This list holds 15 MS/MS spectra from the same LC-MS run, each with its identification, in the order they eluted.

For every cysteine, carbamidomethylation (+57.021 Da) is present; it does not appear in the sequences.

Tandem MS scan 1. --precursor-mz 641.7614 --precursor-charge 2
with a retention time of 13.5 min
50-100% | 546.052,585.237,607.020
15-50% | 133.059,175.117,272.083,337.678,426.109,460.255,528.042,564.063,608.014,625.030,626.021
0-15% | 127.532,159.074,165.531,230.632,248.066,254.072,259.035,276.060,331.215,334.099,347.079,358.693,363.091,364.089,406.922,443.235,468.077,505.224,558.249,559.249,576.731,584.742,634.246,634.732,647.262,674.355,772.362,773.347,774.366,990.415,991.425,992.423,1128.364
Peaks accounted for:
- y1 +R, 175.117
- y2 +R, 331.215
- y3 +E, 460.255
- y5 +VD, 674.355
- y5++, 337.678
- b2 +DC, 276.060
- b3 +S, 363.091
- y4-NH3, 558.249
- y8-NH3, 990.415
- a2, 248.066
- y8-NH3 M+1, 991.425
Peptide: DCSMDVDERR (prob. 99%)
Matched intensity: 17%; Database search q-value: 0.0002; Stretches of unproven order: D1-C2, M4-D5, V6-D7

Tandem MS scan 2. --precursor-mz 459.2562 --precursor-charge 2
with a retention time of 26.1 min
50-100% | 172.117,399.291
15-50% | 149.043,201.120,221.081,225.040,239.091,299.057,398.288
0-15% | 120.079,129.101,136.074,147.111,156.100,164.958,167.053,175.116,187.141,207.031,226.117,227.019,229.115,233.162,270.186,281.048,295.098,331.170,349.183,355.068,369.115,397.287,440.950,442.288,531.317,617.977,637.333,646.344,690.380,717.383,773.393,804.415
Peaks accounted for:
- y1 +R, 175.116
- y5, 531.317
- y6 +D, 646.344
- y7 +A, 717.383
- y8 +S, 804.415
- b2 +LS, 201.120
Peptide: LSADAATIR (prob. 90%)
Matched intensity: 10%; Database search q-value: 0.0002; Stretches of unproven order: A5-I8

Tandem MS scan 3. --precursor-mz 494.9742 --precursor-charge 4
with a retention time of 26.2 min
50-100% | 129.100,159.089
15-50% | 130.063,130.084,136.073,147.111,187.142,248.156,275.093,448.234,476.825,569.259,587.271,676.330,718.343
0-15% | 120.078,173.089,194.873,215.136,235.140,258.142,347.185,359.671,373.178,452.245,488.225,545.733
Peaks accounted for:
- y1 +K, 147.111
- y2 +T, 248.156
- y4 +GF, 452.245
- y6 +HE, 718.343
- y6++, 359.671
- y9++ +GAE, 488.225
- y10++ +D, 545.733
- b7, 587.271
- y1-H2O, 129.100
- y1-NH3, 130.084
- b7-H2O, 569.259
- F immonium, 120.078
- W immonium, 159.089
Peptide: GGKGGTEWNDGAEHEGFTK (prob. 90%)
Matched intensity: 60%; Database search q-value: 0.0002; Stretches of unproven order: G1-E7, W8-N9, G11-E13, H14-E15, G16-F17

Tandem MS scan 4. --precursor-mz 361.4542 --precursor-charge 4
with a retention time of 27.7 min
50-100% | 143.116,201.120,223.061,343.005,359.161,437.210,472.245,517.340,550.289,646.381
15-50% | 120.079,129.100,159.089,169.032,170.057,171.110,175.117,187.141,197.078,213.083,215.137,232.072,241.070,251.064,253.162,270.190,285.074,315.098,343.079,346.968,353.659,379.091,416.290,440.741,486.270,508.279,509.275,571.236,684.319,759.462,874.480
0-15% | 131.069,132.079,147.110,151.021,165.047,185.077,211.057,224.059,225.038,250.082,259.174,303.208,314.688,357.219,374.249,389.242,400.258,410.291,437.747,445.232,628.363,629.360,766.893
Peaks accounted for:
- y1 +K, 147.110
- y2 +R, 303.208
- y3 +L, 416.290
- y4 +T, 517.340
- y4++, 259.174
- y5 +E, 646.381
- y6 +L, 759.462
- y7 +D, 874.480
- y7++, 437.747
- y8++ +P, 486.270
- b2 +IR, 270.190
- b3 +S, 357.219
- b4 +D, 472.245
- b6 +PD, 684.319
- y1-H2O, 129.100
- y5-H2O, 628.363
- y5-NH3, 629.360
- y5-H2O++, 314.688
- b2-NH3, 253.162
- internal RSD, 359.161
Peptide: IRSDPDLETLRK (prob. 99%)
Matched intensity: 30%; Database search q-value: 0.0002; Stretches of unproven order: I1-R2

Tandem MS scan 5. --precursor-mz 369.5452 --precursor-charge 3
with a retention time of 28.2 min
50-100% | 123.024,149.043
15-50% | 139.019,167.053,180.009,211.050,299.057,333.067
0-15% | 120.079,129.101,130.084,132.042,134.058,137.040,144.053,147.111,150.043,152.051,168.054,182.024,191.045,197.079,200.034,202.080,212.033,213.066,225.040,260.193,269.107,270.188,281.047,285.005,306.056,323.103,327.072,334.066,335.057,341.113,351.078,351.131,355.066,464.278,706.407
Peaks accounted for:
- y1 +K, 147.111
- y2 +I, 260.193
- y4 +GF, 464.278
- y6 +EI, 706.407
- b2 +SN, 202.080
- y1-H2O, 129.101
- y1-NH3, 130.084
- F immonium, 120.079
Peptide: SNAKEIGFIK (prob. 90%)
Matched intensity: 4%; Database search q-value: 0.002; Stretches of unproven order: S1-N2, A3-K4, E5-I6, G7-F8

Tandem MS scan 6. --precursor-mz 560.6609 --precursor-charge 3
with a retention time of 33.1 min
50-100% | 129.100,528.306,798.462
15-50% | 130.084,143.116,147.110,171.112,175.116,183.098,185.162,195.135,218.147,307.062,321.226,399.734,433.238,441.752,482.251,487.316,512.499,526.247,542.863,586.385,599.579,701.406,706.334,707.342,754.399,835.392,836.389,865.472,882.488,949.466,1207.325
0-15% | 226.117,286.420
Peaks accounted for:
- y1 +K, 147.110
- y2 +A, 218.147
- y5 +VAV, 487.316
- y6 +V, 586.385
- y7 +D, 701.406
- y8 +P, 798.462
- y8++, 399.734
- b8, 882.488
- b8++, 441.752
- y1-H2O, 129.100
- y1-NH3, 130.084
- b3-H2O, 321.226
- b8-NH3, 865.472
- b8-NH3++, 433.238
- internal PDVVA, 482.251
Peptide: KPIKNVSDPDVVAVAK (prob. 90%)
Matched intensity: 51%; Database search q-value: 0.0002; Stretches of unproven order: K1-D8, V12-V14

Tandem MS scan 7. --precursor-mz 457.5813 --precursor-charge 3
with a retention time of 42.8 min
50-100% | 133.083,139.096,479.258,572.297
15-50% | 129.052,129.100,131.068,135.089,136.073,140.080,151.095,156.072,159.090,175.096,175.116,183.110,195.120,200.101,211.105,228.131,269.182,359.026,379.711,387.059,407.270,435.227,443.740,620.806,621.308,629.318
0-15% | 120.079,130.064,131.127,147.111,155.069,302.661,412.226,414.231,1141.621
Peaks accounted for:
- y1 +R, 175.116
- y7++, 379.711
- y8++ +Q, 443.740
- y9++ +A, 479.258
- y10++ +W, 572.297
- y11++ +N, 629.318
- b2 +LN, 228.131
- y8-NH3++, 435.227
- y11-NH3++, 620.806
- b2-NH3, 211.105
- W immonium, 159.090
- y11-NH3++ M+1, 621.308
Peptide: LNWAQLGAGERR (prob. 99%)
Matched intensity: 41%; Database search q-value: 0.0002; Stretches of unproven order: L6-R11

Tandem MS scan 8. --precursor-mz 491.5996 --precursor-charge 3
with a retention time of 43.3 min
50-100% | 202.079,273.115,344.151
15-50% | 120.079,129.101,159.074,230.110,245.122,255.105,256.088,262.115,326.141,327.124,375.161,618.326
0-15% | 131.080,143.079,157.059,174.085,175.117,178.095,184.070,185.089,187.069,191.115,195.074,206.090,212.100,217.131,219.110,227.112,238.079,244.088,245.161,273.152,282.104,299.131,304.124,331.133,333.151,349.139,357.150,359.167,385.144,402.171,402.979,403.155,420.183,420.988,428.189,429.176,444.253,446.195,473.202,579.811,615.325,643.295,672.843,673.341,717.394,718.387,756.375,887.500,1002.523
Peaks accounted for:
- y1 +R, 175.117
- y4 +KWE, 618.326
- y5 +V, 717.394
- y7 +GL, 887.500
- y7++, 444.253
- y8 +D, 1002.523
- y10++ +GV, 579.811
- y11++ +A, 615.325
- y12++ +D, 672.843
- b7, 643.295
- b8 +L, 756.375
- y3-NH3, 473.202
- y12++ M+1, 673.341
Peptide: KDAGVDGLVKWER (prob. 90%)
Matched intensity: 12%; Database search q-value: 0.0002; Stretches of unproven order: G4-V5, K10-E12

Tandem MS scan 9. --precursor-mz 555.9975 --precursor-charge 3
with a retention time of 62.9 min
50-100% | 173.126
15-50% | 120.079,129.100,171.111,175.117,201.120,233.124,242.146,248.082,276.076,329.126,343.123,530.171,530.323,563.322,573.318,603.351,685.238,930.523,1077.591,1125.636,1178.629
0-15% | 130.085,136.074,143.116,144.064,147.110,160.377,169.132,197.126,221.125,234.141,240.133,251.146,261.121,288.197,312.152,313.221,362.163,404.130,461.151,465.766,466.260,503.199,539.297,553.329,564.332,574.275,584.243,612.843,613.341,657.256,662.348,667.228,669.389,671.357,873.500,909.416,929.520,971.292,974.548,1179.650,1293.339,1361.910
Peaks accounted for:
- y1 +K, 147.110
- y2 +S, 234.141
- y5 +PLE, 573.318
- y8 +DKL, 929.520
- y10 +PV, 1125.636
- y10++, 563.322
- b2 +TV, 201.120
- y1-H2O, 129.100
- y1-NH3, 130.085
- a2, 173.126
- internal VAA, 242.146
- internal PVD, 312.152
- internal PVDKL, 553.329
Peptide: TVVAAVPVDKLPLESK (prob. 90%)
Matched intensity: 37%; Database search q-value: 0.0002; Stretches of unproven order: T1-V2, V3-V6, P7-V8, D9-L11, P12-E14

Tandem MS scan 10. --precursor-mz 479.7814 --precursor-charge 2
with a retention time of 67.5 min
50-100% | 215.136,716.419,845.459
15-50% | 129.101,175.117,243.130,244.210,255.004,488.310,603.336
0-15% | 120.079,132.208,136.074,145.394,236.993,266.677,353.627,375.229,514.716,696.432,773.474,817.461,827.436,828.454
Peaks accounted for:
- y1 +R, 175.117
- y3 +SL, 375.229
- y4 +L, 488.310
- y5 +D, 603.336
- y6 +L, 716.419
- y7 +E, 845.459
- b2 +IE, 243.130
- a2, 215.136
Peptide: IELDLSLR (prob. 99%)
Matched intensity: 68%; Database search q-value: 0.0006; Stretches of unproven order: S6-L7

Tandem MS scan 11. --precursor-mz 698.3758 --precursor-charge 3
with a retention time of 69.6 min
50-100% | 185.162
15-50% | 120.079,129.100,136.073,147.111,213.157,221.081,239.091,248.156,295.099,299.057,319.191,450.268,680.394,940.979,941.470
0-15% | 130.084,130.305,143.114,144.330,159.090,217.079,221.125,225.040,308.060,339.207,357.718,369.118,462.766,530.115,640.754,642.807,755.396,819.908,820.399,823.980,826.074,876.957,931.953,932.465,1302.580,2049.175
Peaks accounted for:
- y1 +K, 147.111
- y2 +T, 248.156
- y3 +A, 319.191
- y6 +TFL, 680.394
- y15++, 819.908
- y17++ +EI, 940.979
- b2 +LV, 213.157
- y1-H2O, 129.100
- y1-NH3, 130.084
- y17-H2O++, 931.953
- y17-NH3++, 932.465
- a2, 185.162
- internal DT, 217.079
- F immonium, 120.079
Peptide: LVEIIRGADTSEETFLATK (prob. 90%)
Matched intensity: 50%; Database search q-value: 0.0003; Stretches of unproven order: L1-V2, E3-I4, I5-E13, T14-L16

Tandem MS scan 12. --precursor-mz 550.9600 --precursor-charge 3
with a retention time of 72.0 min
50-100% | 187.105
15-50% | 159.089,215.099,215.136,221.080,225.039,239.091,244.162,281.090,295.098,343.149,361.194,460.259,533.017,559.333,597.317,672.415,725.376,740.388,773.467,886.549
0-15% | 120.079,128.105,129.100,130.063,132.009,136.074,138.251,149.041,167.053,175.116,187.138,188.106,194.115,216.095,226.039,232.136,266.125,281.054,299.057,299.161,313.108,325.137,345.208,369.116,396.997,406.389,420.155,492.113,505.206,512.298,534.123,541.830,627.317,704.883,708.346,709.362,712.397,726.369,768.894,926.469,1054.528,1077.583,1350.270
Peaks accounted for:
- y1 +R, 175.116
- y2 +W, 361.194
- y3 +V, 460.259
- y4 +H, 597.317
- y4++, 299.161
- y5 +Q, 725.376
- y11++, 768.894
- b5, 627.317
- b6 +L, 740.388
- b7 +W, 926.469
- b8 +Q, 1054.528
- y5-NH3, 708.346
- a2, 216.095
- a6, 712.397
- W immonium, 159.089
Peptide: NELRNLWQHVWR (prob. 99%)
Matched intensity: 27%; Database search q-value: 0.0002; Stretches of unproven order: E2-N5

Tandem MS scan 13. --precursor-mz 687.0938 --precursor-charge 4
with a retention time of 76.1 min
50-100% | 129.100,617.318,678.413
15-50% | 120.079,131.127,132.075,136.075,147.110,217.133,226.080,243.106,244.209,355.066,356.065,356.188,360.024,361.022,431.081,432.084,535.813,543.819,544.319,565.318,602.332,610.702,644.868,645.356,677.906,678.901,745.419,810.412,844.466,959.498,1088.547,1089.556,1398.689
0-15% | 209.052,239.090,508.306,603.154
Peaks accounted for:
- y1 +K, 147.110
- y6, 617.318
- y7 +K, 745.419
- y9 +DV, 959.498
- y10 +E, 1088.547
- b2 +NQ, 243.106
- b3 +L, 356.188
- y1-H2O, 129.100
- y13-NH3, 1398.689
- b2-NH3, 226.080
- y10 M+1, 1089.556
Peptide: NQLMESLKAEGEDVIEDVKPTGQSK (prob. 90%)
Matched intensity: 35%; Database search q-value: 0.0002; Stretches of unproven order: N1-Q2, M4-I15, D17-V18, P20-S24

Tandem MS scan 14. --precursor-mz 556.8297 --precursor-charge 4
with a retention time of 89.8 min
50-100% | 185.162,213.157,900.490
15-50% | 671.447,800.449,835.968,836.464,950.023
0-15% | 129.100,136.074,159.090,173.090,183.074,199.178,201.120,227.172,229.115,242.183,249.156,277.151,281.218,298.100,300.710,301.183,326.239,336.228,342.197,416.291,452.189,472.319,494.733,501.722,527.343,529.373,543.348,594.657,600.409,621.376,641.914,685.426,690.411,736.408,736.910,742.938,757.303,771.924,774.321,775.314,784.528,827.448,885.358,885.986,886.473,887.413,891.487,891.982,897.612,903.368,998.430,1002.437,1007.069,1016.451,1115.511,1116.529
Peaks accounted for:
- y3 +LRK, 416.291
- y4 +L, 529.373
- y5 +A, 600.409
- y5++, 300.710
- y6 +A, 671.447
- y6++, 336.228
- y7 +I, 784.528
- y8 +I, 897.612
- y11++ +TRQ, 641.914
- y12++ +S, 685.426
- y13++ +D, 742.938
- y14++ +D, 800.449
- y15++ +A, 835.968
- y16++ +E, 900.490
- y17++ +V, 950.023
- b2 +VL, 213.157
- b3 +L, 326.239
- y1-H2O, 129.100
- y15-NH3++, 827.448
- y16-H2O++, 891.487
- y16-NH3++, 891.982
- a2, 185.162
- internal LL-CO, 199.178
- internal VE-CO, 201.120
- internal LL, 227.172
- internal VE, 229.115
- internal LVE, 342.197
- y15++ M+1, 836.464
Peptide: VLLVEADDSTRQIIAALLRK (prob. 99%)
Matched intensity: 85%; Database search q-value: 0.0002; Stretches of unproven order: V1-L2, T10-Q12, L18-K20

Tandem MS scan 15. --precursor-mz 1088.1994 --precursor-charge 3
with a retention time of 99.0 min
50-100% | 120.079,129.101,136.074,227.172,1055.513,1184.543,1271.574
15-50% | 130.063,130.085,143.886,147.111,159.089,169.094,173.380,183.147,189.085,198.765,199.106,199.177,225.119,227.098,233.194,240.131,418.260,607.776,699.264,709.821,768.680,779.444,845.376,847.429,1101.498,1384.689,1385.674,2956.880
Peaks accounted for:
- y1 +K, 147.111
- y4 +TAV, 418.260
- y9, 1055.513
- y10 +E, 1184.543
- y11 +S, 1271.574
- b2 +IL, 227.172
- y1-H2O, 129.101
- y1-NH3, 130.085
- a2, 199.177
- internal ST, 189.085
- F immonium, 120.079
- Y immonium, 136.074
Peptide: ILLCDNDSTSLGEVFTLLSECSYQVTAVK (prob. 90%)
Matched intensity: 48%; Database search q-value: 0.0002; Stretches of unproven order: L3-L18, C21-V25, T26-V28

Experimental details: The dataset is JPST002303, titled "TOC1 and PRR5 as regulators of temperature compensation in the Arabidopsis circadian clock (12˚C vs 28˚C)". The analysed material came from Arabidopsis thaliana. The proteins underwent trypsin digestion. The measurements used Orbitrap Exploris 480 as the mass spectrometer and HCD for fragmentation.